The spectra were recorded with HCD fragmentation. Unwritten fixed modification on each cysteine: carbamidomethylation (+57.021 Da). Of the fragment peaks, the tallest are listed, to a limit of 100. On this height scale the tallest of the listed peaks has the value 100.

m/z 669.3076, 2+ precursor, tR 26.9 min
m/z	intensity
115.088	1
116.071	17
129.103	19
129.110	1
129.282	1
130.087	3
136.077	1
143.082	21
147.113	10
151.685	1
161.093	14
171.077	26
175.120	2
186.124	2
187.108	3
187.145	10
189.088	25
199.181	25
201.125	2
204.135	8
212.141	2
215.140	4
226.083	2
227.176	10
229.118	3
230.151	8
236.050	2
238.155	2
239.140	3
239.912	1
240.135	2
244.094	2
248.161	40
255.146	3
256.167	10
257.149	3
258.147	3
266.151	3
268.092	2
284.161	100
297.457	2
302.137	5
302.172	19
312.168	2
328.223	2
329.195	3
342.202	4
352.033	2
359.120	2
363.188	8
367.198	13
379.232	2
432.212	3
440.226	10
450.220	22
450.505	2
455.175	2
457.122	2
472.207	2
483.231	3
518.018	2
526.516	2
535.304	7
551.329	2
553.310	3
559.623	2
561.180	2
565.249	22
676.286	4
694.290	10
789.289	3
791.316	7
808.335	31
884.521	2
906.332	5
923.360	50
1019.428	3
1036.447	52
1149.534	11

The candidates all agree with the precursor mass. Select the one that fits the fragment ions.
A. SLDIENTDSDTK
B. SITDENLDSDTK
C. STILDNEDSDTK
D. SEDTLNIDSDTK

Select C (STILDNEDSDTK).

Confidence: 0.99
Identified fragments: 284.161 is b3-H2O | 1036.447 is y9 | 923.360 is y8 | 248.161 is y2 | 808.335 is y7 | 171.077 is b2-H2O | 189.088 is b2 | 199.181 is internal IL-CO | 565.249 is y5 | 450.220 is y4 | 302.172 is b3 | 129.103 is y1-H2O | 161.093 is a2 | 1149.534 is y10 | 227.176 is internal IL | 147.113 is y1 | 694.290 is y6 | 187.145 is internal TI-CO | 230.151 is y2-H2O | 363.188 is y3 | 906.332 is y8-NH3 | 215.140 is internal TI | 676.286 is y6-H2O | 342.202 is internal ILD | 1019.428 is y9-NH3 | 432.212 is y4-H2O | 229.118 is internal LD | 130.087 is y1-NH3 | 359.120 is internal DNE | 472.207 is internal LDNE | 244.094 is internal NE | 226.083 is internal NE-H2O | 328.223 is internal TIL | 201.125 is internal LD-CO